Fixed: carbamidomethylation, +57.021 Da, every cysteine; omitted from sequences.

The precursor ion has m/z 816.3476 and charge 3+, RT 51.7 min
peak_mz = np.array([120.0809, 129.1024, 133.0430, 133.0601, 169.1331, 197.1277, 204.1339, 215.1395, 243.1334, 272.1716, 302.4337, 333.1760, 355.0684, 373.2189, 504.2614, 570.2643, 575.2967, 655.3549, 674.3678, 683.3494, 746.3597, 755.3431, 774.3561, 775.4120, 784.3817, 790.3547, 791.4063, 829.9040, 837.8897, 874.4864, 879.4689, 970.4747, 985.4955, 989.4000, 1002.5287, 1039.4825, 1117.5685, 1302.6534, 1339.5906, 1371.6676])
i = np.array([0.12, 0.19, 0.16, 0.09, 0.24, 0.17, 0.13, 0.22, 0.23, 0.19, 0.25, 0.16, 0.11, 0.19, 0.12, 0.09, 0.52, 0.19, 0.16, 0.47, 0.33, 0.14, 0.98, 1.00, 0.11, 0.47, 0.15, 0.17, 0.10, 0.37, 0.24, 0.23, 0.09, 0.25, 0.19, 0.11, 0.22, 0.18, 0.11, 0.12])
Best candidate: ELFYKADGESCSASM[Oxidation]MYQEGK, moderate, 80% / ELFYKADGESCSASMM[Oxidation]YQEGK, very weak, 5%
Taxon: Homo sapiens
Marked peaks under the best match: 204.13 = y2, 333.18 = y3, 755.34 = y6, 989.40 = y8, 243.13 = b2, 129.10 = y1-H2O, 215.14 = a2, 120.08 = immonium F, 133.04 = immonium C(cam)

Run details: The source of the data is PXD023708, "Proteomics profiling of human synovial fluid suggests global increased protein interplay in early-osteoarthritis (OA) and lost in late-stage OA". Source organism: Homo sapiens. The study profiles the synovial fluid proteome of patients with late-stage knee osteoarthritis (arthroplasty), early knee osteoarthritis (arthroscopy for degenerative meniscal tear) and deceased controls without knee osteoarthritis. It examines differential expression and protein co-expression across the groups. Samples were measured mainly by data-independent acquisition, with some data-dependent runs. Hyaluronidase treatment, MARS Hu7 depletion, reduction/alkylation, ethanol precipitation, trypsin digestion, 30 kDa filter and C18 cleanup, iRT spike-in; EASY-nLC 1000 nano C18 125 min gradient on Q Exactive HF-X, DIA and DDA. Recorded for this sample: material: synovial fluid; clinical group: knee osteoarthritis. Digestion: trypsin. Peptides were fragmented with HCD and the spectra were recorded on Q Exactive HF-X.